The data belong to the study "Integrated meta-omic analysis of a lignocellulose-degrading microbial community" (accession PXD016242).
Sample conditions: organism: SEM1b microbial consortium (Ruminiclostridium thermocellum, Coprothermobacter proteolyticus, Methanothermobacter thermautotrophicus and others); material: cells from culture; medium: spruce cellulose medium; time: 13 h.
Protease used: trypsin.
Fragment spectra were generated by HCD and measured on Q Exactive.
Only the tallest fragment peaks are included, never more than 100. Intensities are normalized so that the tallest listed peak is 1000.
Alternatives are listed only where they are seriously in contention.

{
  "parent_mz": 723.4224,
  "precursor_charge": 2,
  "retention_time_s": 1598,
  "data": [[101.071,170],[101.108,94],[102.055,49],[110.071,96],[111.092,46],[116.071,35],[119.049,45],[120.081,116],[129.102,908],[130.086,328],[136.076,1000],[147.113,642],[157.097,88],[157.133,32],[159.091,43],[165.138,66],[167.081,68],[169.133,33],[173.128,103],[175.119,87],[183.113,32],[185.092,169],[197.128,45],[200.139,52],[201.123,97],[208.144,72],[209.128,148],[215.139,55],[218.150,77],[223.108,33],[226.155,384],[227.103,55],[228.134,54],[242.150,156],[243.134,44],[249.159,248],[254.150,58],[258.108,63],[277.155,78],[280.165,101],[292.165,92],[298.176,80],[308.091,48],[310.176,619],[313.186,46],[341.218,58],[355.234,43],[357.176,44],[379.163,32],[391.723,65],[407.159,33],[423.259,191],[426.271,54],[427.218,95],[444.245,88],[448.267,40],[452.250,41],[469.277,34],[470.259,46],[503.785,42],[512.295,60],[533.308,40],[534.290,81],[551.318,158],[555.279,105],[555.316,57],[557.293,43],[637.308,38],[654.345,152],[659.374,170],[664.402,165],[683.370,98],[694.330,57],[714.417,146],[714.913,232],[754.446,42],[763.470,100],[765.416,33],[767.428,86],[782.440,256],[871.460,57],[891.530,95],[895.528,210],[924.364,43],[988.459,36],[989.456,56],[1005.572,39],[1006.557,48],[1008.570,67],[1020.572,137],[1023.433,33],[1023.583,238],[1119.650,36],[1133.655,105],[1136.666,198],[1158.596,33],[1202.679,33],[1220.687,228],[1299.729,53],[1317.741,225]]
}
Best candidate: KPSLEQVIQLYK
Match confidence: near certain
Molecular formula: C67H112N16O19; Precursor error: +0.9 ppm; Backbone bonds with an ion: 11 of 11; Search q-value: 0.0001; Precursor neutral mass: 1444.830 Da
Matched peaks: {"immonium Q": 101.071, "a1": 101.108, "immonium E": 102.055, "y1-18": 129.102, "y1-17": 130.086, "immonium Y": 136.076, "y1": 147.113, "int PS-28": 157.097, "int PS-18": 167.081, "int SL-28": 173.128, "int SL-18": 183.113, "int PS": 185.092, "int QV-28": 200.139, "int SL": 201.123, "b2-18": 208.144, "b2-17": 209.128, "int LE-28": 215.139, "b2": 226.155, "int QV": 228.134, "int IQ": 242.150, "int LE": 243.134, "int LY-28": 249.159, "int EQ": 258.108, "int LY": 277.155, "int PSL-18": 280.165, "y2-18": 292.165, "int PSL": 298.176, "y2": 310.176, "b3": 313.186, "int QVI": 341.218, "int IQL": 355.234, "int EQV": 357.176, "b7^2": 391.723, "y3": 423.259, "b4": 426.271, "int PSLE": 427.218, "b8^2": 448.267, "int QVIQ": 469.277, "int LEQV": 470.259, "b9-17^2": 503.785, "b9^2": 512.295, "y4-18": 533.308, "y4-17": 534.290, "y4": 551.318, "int PSLEQ": 555.279, "b5": 555.316, "int PSLEQV": 654.345, "y11^2": 659.374, "y5": 664.402, "b6": 683.370, "parent-18^2": 714.417, "parent-17^2": 714.913, "a7": 754.446, "y6": 763.470, "b7-17": 765.416, "b7": 782.440, "y7": 891.530, "b8": 895.528, "b9-18": 1005.572, "b9-17": 1006.557, "y8": 1020.572, "b9": 1023.583, "y9": 1133.655, "b10": 1136.666, "y10-18": 1202.679, "y10": 1220.687, "b11": 1299.729, "y11": 1317.741}